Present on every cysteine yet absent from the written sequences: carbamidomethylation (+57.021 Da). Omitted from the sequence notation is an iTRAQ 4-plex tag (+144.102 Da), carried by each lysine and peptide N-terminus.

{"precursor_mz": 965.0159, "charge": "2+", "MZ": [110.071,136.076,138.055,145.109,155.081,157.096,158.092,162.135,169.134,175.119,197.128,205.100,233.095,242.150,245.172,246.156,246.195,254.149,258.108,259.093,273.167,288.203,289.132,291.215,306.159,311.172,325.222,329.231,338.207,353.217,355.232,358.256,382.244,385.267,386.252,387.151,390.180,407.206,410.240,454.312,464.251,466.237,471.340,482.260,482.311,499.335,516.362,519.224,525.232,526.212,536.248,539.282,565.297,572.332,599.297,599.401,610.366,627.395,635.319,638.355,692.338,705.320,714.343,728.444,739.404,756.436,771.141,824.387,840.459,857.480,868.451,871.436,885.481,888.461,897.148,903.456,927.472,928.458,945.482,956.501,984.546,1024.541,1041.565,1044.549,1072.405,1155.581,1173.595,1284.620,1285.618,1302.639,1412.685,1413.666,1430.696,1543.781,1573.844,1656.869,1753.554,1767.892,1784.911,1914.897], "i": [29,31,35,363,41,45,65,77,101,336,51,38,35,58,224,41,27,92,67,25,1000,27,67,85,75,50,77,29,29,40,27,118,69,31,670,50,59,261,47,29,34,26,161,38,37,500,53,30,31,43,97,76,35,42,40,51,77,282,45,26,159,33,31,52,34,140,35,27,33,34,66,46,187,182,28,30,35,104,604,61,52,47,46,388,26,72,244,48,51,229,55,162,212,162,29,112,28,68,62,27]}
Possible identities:
- QLLQEEVGPVGVETMR [very strong]
PTMs: only the fixed ones; Molecular formula: C80[13C]3H141N22[15N]O27S; Theoretical neutral mass: 1928.0159 Da; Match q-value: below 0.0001; Protein: Probable D-lactate dehydrogenase, mitochondrial (Ldhd, Q7TNG8); Position in protein: 451-466
Fragment assignments:
145.11 → whole tag
155.08 → internal GP
157.10 → internal VG
158.09 → y1-NH3
169.13 → internal PV-CO
175.12 → y1
197.13 → internal PV
205.10 → internal TM-CO
233.10 → internal TM
242.15 → internal LQ
245.17 → a1
254.15 → internal VGP
258.11 → internal QE
259.09 → internal EE
273.17 → b1
289.13 → y2-NH3
306.16 → y2
311.17 → internal GPVG
353.22 → internal VGPV
355.23 → internal LLQ
358.26 → a2
386.25 → b2
387.15 → internal QEE
390.18 → y3-NH3
407.21 → y3
471.34 → a3
482.26 → internal PVGVE
482.31 → b3-NH3
499.34 → b3
519.22 → y4-NH3
536.25 → y4
599.40 → a4
610.37 → b4-NH3
627.40 → b4
635.32 → y5
692.34 → y6
728.44 → a5
739.40 → b5-NH3
756.44 → b5
857.48 → a6
868.45 → b6-NH3
871.44 → y8-NH3
885.48 → b6
888.46 → y8
927.47 → y9-H2O
928.46 → y9-NH3
945.48 → y9
956.50 → precursor-NH3++
984.55 → b7
1024.54 → b8-NH3
1041.57 → b8
1044.55 → y10
1155.58 → y11-H2O
1173.60 → y11
1284.62 → y12-H2O
1285.62 → y12-NH3
1302.64 → y12
1412.69 → y13-H2O
1413.67 → y13-NH3
1430.70 → y13
1543.78 → y14
1656.87 → y15

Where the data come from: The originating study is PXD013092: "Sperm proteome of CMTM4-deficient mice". The biological source of the sample is Mus musculus. Experimental condition: material: sperm; itraq mix: Cmtm4 knockout and wild type. Cleavage enzyme: trypsin. Measured on Q Exactive.